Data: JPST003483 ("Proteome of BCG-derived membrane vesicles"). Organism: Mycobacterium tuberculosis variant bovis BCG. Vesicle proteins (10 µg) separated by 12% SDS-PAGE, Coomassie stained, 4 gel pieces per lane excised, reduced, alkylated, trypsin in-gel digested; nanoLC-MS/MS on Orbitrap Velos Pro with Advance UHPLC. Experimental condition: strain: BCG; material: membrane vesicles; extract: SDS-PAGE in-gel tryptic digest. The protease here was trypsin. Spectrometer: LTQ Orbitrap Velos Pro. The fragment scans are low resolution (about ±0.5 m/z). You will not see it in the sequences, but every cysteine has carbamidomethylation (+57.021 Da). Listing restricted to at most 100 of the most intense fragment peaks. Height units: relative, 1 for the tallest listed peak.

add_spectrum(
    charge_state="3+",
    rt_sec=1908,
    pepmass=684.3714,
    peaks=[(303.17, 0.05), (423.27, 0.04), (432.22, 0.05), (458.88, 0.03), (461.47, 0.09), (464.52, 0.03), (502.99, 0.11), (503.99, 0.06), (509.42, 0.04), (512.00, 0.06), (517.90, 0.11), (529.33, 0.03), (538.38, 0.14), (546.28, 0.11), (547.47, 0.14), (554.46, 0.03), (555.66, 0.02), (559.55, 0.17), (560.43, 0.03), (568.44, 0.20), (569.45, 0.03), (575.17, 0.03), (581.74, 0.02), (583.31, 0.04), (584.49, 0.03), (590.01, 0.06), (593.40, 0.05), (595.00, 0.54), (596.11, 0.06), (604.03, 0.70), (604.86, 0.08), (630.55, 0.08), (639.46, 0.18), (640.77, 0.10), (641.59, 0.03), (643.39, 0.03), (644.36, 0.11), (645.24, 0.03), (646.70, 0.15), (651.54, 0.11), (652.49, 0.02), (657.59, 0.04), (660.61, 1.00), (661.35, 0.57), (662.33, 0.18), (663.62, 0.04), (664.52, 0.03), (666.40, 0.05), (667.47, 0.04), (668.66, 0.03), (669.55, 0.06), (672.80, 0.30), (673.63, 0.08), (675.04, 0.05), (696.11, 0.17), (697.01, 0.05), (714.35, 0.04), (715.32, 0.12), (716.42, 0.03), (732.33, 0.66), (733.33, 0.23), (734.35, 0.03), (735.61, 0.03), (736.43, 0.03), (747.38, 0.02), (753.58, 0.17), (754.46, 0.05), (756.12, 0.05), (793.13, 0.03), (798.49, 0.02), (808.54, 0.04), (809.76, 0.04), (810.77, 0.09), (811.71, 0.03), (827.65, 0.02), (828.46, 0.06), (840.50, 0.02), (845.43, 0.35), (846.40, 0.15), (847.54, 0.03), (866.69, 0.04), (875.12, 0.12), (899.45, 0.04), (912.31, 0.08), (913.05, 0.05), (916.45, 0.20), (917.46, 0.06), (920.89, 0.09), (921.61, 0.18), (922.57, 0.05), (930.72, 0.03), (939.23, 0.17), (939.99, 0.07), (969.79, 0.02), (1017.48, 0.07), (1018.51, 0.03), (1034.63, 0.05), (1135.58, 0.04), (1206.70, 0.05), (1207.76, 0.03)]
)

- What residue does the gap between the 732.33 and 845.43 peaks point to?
  Difference 113.10, in line with leucine or isoleucine (L/I) (residue mass 113.08).

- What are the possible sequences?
  - IPPRLESQLTALADNEQR 0.99

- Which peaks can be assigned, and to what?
  303.17 y2 +QR
432.22 y3 +E
546.28 y4 +N
661.35 y5 +D
732.33 y6 +A
845.43 y7 +L
916.45 y8 +A
1017.48 y9 +T
920.89 y16 2+
646.70 y17 3+ +P
921.61 b8
461.47 b8 2+
1034.63 b9 +L
517.90 b9 2+
1135.58 b10 +T
568.44 b10 2+
1206.70 b11 +A
604.03 b11 2+
660.61 b12 2+ +L
696.11 b13 2+ +A
753.58 b14 2+ +D
810.77 b15 2+ +N
875.12 b16 2+ +E
939.23 b17 2+ +Q
644.36 y5-NH3
714.35 y6-H2O
715.32 y6-NH3
899.45 y8-NH3
559.55 b10-H2O 2+
595.00 b11-H2O 2+
651.54 b12-H2O 2+
645.24 y5-NH3 isotope
662.33 y5 isotope
716.42 y6-NH3 isotope
733.33 y6 isotope
846.40 y7 isotope
917.46 y8 isotope
922.57 b8 isotope
1018.51 y9 isotope
1207.76 b11 isotope

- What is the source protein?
  Transmembrane protein (CAB90_01903, A0A2I7W7A8), residues 459 to 476 (other genes whose proteins hold it: 2).

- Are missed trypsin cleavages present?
  1, after R4.

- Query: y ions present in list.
  y2, y3, y4, y5, y6, y7, y8, y9, y16 and y17.